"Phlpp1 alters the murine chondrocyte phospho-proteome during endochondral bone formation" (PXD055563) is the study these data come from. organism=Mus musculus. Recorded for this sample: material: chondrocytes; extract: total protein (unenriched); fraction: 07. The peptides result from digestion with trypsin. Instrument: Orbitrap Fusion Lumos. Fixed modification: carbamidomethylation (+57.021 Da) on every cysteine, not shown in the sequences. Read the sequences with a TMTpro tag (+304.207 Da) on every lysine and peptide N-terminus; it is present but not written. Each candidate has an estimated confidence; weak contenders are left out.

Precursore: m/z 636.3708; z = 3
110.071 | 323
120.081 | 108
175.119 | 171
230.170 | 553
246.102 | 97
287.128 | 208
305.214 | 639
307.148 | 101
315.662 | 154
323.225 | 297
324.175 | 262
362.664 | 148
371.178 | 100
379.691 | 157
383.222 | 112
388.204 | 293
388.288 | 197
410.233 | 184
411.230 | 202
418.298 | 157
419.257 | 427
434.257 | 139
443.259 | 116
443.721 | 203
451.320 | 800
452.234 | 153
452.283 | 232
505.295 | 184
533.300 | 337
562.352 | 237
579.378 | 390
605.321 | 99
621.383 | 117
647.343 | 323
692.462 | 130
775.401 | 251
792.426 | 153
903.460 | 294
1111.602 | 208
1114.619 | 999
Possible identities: {"NNNQQLAQLQK": 0.99}
Mods: only the fixed ones; Intensity explained: 37%; Cleavages seen: 8 of 10; From protein: Nck-associated protein 1 (Nckap1, P28660); Position in protein: 71-81; Species: Mus musculus; Observed mass: 1906.091 Da; Stretches of unproven order: L6-Q8
Identified fragments: 305.214 (intact tag), 419.257 (b(1)), 451.320 (y(1)), 533.300 (b(2)), 562.352 (y(2)-17), 579.378 (y(2)), 647.343 (b(3)), 692.462 (y(3)), 775.401 (b(4)), 903.460 (b(5))